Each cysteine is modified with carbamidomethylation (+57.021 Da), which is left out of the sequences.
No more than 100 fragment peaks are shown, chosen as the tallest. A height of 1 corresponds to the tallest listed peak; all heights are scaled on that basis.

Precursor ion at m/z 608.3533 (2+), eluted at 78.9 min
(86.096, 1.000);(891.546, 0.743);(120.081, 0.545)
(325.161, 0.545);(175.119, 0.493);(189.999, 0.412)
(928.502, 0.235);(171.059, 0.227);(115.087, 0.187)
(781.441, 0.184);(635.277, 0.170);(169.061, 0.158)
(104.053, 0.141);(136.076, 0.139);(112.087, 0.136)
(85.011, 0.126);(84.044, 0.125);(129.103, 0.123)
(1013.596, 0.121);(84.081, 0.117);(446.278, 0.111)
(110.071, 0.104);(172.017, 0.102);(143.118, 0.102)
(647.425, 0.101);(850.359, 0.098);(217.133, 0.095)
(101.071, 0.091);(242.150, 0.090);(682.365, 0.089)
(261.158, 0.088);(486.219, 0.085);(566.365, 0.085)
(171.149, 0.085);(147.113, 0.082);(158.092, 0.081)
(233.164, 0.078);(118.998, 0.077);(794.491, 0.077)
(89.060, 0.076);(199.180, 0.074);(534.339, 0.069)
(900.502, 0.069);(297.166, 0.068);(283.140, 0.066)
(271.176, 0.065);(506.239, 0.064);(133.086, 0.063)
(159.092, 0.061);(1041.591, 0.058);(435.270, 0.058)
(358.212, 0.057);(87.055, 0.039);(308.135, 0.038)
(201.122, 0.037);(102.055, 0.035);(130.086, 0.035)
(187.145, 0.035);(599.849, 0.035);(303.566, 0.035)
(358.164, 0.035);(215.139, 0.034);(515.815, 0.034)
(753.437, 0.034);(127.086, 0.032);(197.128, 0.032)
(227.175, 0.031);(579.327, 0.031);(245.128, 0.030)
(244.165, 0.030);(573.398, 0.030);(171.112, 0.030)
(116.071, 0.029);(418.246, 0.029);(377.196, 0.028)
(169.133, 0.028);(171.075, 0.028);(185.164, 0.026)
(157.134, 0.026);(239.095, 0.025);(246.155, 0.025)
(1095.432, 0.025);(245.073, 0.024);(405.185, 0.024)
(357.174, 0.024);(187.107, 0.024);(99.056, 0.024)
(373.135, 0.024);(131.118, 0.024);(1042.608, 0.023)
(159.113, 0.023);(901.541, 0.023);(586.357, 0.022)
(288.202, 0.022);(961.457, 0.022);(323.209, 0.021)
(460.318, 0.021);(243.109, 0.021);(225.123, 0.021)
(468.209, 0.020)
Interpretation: AN[Ammonia-loss]RPFLVFIR, 0.65
Assigned peaks: {"175.119": "y1+", "288.202": "y2+", "435.270": "y3+", "534.339": "y4+", "647.425": "y5+", "794.491": "y6+", "891.546": "y7+", "446.278": "y7++", "169.061": "b2+", "325.161": "b3+", "682.365": "b6+", "781.441": "b7+", "928.502": "b8+", "1041.591": "b9+", "158.092": "y1-NH3+", "271.176": "y2-NH3+", "418.246": "y3-NH3+", "515.815": "y8-NH3++", "308.135": "b3-NH3+", "405.185": "b4-NH3+", "297.166": "a3+", "753.437": "a7+", "1013.596": "a9+", "217.133": "internal PF-CO", "233.164": "internal FL-CO", "245.128": "internal PF", "261.158": "internal FL", "358.212": "internal PFL", "86.096": "imm(L/I)", "112.087": "imm(R-NH3)", "120.081": "imm(F)"}

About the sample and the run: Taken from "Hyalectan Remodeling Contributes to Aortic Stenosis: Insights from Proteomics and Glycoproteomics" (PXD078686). Source species: Homo sapiens. Sample conditions: material: aortic valve leaflet; extract: 4 M guanidine hydrochloride extract (core matrisome), deglycosylated. The proteins had been digested by trypsin. Spectra were recorded on Q Exactive HF using HCD fragmentation.